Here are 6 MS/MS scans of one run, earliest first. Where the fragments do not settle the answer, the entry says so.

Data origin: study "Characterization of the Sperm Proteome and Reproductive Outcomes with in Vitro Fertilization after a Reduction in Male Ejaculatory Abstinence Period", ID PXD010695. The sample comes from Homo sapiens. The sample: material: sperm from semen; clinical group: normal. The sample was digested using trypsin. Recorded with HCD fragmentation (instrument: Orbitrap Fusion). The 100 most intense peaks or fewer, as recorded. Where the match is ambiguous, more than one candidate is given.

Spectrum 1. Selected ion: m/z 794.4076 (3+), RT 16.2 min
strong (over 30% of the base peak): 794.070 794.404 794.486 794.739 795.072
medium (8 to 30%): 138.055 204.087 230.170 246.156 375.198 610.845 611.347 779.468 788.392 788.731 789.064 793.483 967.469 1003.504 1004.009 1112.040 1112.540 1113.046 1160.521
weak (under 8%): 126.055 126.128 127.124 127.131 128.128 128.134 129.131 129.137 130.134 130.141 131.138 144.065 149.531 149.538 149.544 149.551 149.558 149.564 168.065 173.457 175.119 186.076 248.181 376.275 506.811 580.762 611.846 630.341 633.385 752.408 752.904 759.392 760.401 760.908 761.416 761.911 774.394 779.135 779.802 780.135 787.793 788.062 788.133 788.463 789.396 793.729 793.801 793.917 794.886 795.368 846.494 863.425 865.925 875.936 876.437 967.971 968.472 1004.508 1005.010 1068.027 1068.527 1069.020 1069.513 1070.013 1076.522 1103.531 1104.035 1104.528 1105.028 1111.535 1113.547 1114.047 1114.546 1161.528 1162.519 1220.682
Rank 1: [TMT6plex]-REDC[Carbamidomethyl]SPADK[TMT6plex]PYIDEAR isolated at M+1
Confidence: near certain, 99%
Formula: C95[13C]8H164N26[15N]2O34S; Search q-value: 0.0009; Precursor neutral mass: 2380.201 Da (M+1 peak)
Identified fragments: 126.128 is reporter, 127.124 is reporter, 127.131 is reporter, 128.128 is reporter, 128.134 is reporter, 129.131 is reporter, 129.137 is reporter, 130.134 is reporter, 130.141 is reporter, 131.138 is reporter, 175.119 is y1, 230.170 is tag ion, 246.156 is y2, 375.198 is y3, 580.762 is b8++, 610.845 is y8++, 611.347 is y8++ 13C, 611.846 is y8++ 13C2, 630.341 is b3, 752.408 is y11++, 752.904 is y11++ 13C, 759.392 is b9++, 788.062 is prec-H2O+++, 788.392 is prec-NH3+++, 788.731 is prec-NH3+++ 13C, 789.064 is prec-NH3+++ 13C2, 789.396 is prec-NH3+++ 13C3, 794.070 is prec+++, 794.404 is prec+++ 13C, 794.739 is prec+++ 13C2, 795.072 is prec+++ 13C3, 863.425 is y7, 875.936 is y13++, 876.437 is y13++ 13C, 1003.504 is b13++, 1004.009 is b13++ 13C, 1004.508 is b13++ 13C2, 1005.010 is b13++ 13C3, 1068.027 is b14++, 1068.527 is b14++ 13C, 1069.020 is b14++ 13C2, 1069.513 is b14++ 13C3, 1160.521 is b8, 1161.528 is b8 13C, 1220.682 is y8

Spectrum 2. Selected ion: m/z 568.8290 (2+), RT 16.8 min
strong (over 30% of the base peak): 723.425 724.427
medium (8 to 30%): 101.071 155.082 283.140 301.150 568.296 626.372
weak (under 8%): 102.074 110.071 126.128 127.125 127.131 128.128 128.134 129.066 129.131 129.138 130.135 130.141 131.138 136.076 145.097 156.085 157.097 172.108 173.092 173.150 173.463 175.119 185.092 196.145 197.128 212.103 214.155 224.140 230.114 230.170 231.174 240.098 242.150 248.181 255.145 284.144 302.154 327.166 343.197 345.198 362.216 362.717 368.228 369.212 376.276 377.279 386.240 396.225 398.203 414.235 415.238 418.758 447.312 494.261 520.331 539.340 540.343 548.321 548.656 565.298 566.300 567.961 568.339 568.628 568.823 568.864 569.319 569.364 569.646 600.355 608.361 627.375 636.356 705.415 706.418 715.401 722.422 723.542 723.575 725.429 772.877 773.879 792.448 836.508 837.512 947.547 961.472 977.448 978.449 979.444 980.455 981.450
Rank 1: ATQIPSYK[TMT6plex]
Confidence: near certain, 99%
Formula: C49[13C]4H86N11[15N]O15; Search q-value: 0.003; Precursor neutral mass: 1135.643 Da
Identified fragments: 101.071 is imm. Q, 102.074 is imm. Q 13C, 126.128 is reporter, 127.125 is reporter, 127.131 is reporter, 128.128 is reporter, 128.134 is reporter, 129.131 is reporter, 129.138 is reporter, 130.135 is reporter, 130.141 is reporter, 131.138 is reporter, 136.076 is imm. Y, 145.097 is a2, 155.082 is b2-H2O, 156.085 is b2-H2O 13C, 157.097 is internal PS-CO, 173.092 is b2, 185.092 is internal PS, 212.103 is internal TQ-H2O, 214.155 is internal QI-CO, 230.114 is internal TQ, 230.170 is tag ion, 231.174 is tag ion 13C, 242.150 is internal QI, 283.140 is b3-H2O, 284.144 is b3-H2O 13C, 301.150 is b3, 302.154 is b3 13C, 343.197 is internal TQI, 362.216 is y4++, 362.717 is y4++ 13C, 376.276 is y1, 377.279 is y1 13C, 386.240 is a4, 396.225 is b4-H2O, 414.235 is b4, 415.238 is b4 13C, 418.758 is y5++, 494.261 is b5-NH3, 539.340 is y2, 540.343 is y2 13C, 608.361 is y3-H2O, 626.372 is y3, 627.375 is y3 13C, 705.415 is y4-H2O, 706.418 is y4-H2O 13C, 723.425 is y4, 724.427 is y4 13C, 725.429 is y4 13C2, 836.508 is y5, 837.512 is y5 13C, 947.547 is y6-NH3

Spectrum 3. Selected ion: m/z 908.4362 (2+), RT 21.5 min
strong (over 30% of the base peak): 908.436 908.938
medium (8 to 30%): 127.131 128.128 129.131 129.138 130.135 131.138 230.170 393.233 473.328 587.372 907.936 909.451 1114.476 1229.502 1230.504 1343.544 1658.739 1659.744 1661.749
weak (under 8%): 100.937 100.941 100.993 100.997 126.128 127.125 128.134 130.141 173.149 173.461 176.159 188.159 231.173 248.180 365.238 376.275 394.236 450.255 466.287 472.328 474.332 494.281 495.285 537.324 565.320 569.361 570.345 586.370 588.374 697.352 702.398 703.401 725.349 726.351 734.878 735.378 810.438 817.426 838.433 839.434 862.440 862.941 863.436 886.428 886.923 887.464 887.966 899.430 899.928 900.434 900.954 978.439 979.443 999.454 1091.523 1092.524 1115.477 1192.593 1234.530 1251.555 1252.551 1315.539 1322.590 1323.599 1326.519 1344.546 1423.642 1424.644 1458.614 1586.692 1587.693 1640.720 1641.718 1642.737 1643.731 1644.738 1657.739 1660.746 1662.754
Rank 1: no confident match
Precursor neutral mass: 1814.858 Da

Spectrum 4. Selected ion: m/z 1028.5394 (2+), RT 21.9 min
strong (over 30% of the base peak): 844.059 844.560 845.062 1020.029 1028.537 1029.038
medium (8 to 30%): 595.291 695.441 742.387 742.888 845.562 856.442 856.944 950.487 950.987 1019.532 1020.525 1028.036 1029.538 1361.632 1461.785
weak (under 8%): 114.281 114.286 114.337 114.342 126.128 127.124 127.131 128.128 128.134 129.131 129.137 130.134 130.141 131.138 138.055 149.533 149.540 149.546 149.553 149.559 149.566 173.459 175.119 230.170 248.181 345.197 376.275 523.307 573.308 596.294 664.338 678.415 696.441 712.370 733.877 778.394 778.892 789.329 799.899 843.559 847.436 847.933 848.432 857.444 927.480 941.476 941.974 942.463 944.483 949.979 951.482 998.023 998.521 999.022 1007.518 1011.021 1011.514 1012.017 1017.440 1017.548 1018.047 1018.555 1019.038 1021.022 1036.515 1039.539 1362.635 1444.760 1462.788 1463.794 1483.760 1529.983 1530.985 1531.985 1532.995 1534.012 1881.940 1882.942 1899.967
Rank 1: unassigned
Precursor neutral mass: 2055.064 Da

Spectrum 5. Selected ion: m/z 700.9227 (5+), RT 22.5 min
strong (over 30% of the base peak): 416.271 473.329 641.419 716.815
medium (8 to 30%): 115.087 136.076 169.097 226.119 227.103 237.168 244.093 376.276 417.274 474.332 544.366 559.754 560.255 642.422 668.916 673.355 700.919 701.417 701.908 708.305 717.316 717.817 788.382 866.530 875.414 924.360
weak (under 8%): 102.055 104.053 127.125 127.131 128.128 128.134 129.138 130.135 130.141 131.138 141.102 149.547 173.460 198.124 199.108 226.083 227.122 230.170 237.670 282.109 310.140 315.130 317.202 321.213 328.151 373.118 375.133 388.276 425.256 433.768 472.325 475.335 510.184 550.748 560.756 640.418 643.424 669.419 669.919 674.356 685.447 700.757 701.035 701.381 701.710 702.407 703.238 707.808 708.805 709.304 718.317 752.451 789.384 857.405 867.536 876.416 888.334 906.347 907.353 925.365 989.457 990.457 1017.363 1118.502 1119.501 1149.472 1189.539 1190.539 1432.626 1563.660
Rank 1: [TMT6plex]-SVPC[Carbamidomethyl]DSNEANEMM[Oxidation]PETSSGYSDPQPAPK[TMT6plex] isolated at M+1
Confidence: very likely, 85%
Alternative assignments: [TMT6plex]-SVPC[Carbamidomethyl]DSNEANEM[Oxidation]MPETSSGYSDPQPAPK[TMT6plex] isolated at M+1 (long shot, 10%)
Formula: C139[13C]8H229N35[15N]2O55S3; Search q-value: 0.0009; Precursor neutral mass: 3499.577 Da (M+1 peak)
Identified fragments (first sequence): 102.055 is imm. E, 104.053 is imm. M, 127.125 is reporter, 127.131 is reporter, 128.128 is reporter, 128.134 is reporter, 129.138 is reporter, 130.135 is reporter, 130.141 is reporter, 131.138 is reporter, 136.076 is imm. Y, 141.102 is internal PA-CO, 169.097 is internal PA, 198.124 is internal PQ-CO, 199.108 is internal PE-CO, 226.083 is internal NE-H2O, 226.119 is internal PQ, 227.103 is internal PE, 227.122 is internal PQ 13C, 230.170 is tag ion, 237.168 is y2++, 237.670 is y2++ 13C, 244.093 is internal NE, 310.140 is internal PET-H2O, 315.130 is internal NEA, 317.202 is b1, 321.213 is y4++, 328.151 is internal PET, 373.118 is internal PC[Carbamidomethyl]D, 375.133 is internal NEM, 376.276 is y1, 388.276 is a2, 416.271 is b2, 417.274 is b2 13C, 425.256 is y6-NH3++, 433.768 is y6++, 473.329 is y2, 474.332 is y2 13C, 475.335 is y2 13C2, 544.366 is y3, 641.419 is y4, 642.422 is y4 13C, 643.424 is y4 13C2, 673.355 is b4, 674.356 is b4 13C, 703.238 is internal PC[Carbamidomethyl]DSNE, 752.451 is y5-NH3, 788.382 is b5, 789.384 is b5 13C, 857.405 is b6-H2O, 866.530 is y6, 867.536 is y6 13C, 875.414 is b6, 876.416 is b6 13C, 989.457 is b7, 990.457 is b7 13C, 1118.502 is b8, 1119.501 is b8 13C, 1189.539 is b9, 1190.539 is b9 13C, 1432.626 is b11, 1563.660 is b12

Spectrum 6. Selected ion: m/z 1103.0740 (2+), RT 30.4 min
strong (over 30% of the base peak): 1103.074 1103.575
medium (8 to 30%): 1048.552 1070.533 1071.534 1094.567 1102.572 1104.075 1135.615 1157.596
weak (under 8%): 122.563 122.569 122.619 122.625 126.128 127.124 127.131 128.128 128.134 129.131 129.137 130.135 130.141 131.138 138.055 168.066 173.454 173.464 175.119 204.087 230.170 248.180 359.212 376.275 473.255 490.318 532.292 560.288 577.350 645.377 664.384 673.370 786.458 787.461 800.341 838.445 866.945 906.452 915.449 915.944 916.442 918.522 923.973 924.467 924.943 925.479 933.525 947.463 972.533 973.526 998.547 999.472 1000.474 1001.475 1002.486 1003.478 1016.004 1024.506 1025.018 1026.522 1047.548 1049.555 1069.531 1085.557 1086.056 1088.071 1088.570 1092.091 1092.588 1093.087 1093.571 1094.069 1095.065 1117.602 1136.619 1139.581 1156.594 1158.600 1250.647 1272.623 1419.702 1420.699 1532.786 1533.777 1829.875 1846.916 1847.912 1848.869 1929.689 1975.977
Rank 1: [TMT6plex]-ENSLLFDPLSSSSSNK[TMT6plex] with a sodium ion in place of a proton (+21.982 Da) (unlocalised)
Confidence: very likely, 90%
Precursor neutral mass: 2204.133 Da
Identified fragments: 126.128 is reporter, 127.124 is reporter, 127.131 is reporter, 128.128 is reporter, 128.134 is reporter, 129.131 is reporter, 129.137 is reporter, 130.135 is reporter, 130.141 is reporter, 131.138 is reporter, 230.170 is tag ion, 359.212 is b1, 376.275 is y1, 473.255 is b2, 490.318 is y2, 532.292 is a3, 560.288 is b3, 577.350 is y3, 645.377 is a4, 664.384 is y4, 673.370 is b4, 786.458 is b5, 787.461 is b5 13C, 838.445 is y6, 866.945 is y14++, 915.449 is y15-NH3++, 915.944 is y15-NH3++ 13C, 916.442 is y15-NH3++ 13C2, 923.973 is y15++, 924.467 is y15++ 13C, 933.525 is b6, 1070.533 is b7, 1071.534 is b7 13C, 1094.069 is prec-H2O++, 1094.567 is prec-H2O++ 13C, 1095.065 is prec-H2O++ 13C2, 1103.074 is prec++, 1103.575 is prec++ 13C, 1104.075 is prec++ 13C2, 1117.602 is y9-H2O, 1135.615 is y9, 1136.619 is y9 13C, 1272.623 is y10, 1419.702 is y11, 1420.699 is y11 13C, 1532.786 is y12, 1533.777 is y12 13C, 1829.875 is b15